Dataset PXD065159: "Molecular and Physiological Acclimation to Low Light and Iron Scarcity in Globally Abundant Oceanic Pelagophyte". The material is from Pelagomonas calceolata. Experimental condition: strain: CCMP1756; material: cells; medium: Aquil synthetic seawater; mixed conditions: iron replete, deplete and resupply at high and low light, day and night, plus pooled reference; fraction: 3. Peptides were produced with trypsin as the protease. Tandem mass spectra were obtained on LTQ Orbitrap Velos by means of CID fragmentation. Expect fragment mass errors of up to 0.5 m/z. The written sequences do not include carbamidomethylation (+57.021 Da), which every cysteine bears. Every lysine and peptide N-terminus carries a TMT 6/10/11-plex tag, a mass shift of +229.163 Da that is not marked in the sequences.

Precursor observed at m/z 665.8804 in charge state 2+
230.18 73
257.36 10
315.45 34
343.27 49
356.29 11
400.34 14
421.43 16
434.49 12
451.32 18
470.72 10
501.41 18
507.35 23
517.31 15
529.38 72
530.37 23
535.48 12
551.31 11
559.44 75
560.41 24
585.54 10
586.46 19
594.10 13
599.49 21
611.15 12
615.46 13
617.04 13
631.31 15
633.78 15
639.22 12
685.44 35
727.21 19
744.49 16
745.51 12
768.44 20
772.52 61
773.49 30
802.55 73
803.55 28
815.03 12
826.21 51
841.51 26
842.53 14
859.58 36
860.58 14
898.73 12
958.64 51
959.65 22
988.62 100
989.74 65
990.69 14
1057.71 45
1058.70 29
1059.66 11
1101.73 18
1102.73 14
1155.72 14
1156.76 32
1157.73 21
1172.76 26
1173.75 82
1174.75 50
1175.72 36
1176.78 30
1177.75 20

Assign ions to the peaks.
y5 (559.44), y7 +GE (745.51), y8 +G (802.55), y10 +GE (988.62), b1 +I (343.27), b2 +G (400.34), b3 +E (529.38), b4 +G (586.46), b6 +GE (772.52), b7 +S (859.58), b8 +V (958.64), b9 +V (1057.71), b10 +V (1156.76), y3-NH3 (356.29), b7-H2O (841.51), a1 (315.45), a3 (501.41), a5 (615.46), a6 (744.49), b3 isotope (530.37), y5 isotope (560.41), b6 isotope (773.49), y8 isotope (803.55), b7-H2O isotope (842.53), b7 isotope (860.58), b8 isotope (959.65), y10 isotope (989.74), b9 isotope (1058.70), b10 isotope (1157.73)

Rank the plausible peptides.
{"IGEGGESVVVR": "very strong"}

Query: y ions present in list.
y5, y7, y8 and y10.

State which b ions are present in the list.
b1, b2, b3, b4, b6, b7, b8, b9 and b10.

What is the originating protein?
Uncharacterized protein (PECAL_4P19020, A0A8J2X1A9), residues 306 to 316.

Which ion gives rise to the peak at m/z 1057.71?
The peak at m/z 1057.71 is the ion b9, which here means the first 9 residues (IGEGGESVV), charge 1+.